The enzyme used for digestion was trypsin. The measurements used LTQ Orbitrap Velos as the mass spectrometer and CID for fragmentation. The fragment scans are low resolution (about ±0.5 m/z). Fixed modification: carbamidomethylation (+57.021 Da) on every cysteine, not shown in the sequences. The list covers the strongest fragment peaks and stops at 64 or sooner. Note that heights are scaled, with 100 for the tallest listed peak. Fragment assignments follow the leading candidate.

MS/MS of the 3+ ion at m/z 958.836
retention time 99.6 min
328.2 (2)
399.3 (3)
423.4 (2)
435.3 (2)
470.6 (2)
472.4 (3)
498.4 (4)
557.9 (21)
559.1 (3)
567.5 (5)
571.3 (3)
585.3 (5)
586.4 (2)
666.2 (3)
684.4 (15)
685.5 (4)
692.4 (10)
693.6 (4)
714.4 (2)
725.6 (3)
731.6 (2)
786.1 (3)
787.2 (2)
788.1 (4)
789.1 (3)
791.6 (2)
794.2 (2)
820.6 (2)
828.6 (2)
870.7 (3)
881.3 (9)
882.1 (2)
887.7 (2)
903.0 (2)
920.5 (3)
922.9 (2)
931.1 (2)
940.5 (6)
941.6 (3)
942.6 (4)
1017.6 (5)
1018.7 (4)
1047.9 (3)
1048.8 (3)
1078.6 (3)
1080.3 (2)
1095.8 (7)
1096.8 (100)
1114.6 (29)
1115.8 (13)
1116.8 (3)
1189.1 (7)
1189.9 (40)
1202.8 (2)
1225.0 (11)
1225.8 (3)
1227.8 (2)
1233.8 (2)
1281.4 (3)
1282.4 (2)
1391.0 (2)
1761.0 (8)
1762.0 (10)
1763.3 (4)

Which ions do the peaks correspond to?
y5+ 692.4, y6+ 791.6, y7+ 920.5, y8+ 1017.6, y9+ 1114.6, y9++ 557.9, y10+ 1227.8, y18++ 1047.9, y20++ 1189.1, y22++ 1281.4, b5+ 498.4, b6+ 684.4, b16+ 1761.0, b16++ 881.3, b22++ 1233.8, y16-H2O++ 940.5, y21++ or b22-H2O++ 1225.0, b6+ isotope 685.5, y8+ isotope 1018.7, y9+ isotope 1115.8, b16+ isotope 1762.0

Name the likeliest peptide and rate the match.
VDVLAWPPVFGHTDLLPPEVPWSFR (prob. 99%)

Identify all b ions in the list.
b5, b6, b16 and b22.

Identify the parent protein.
Tetratricopeptide repeat protein (MXAN_0945, Q1DDR7), residues 683 to 707.

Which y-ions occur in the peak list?
y5, y6, y7, y8, y9, y10, y18, y20 and y22.

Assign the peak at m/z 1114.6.
m/z 1114.6 is due to y9+, that is, the last 9 residues (PPEVPWSFR), charge 1+.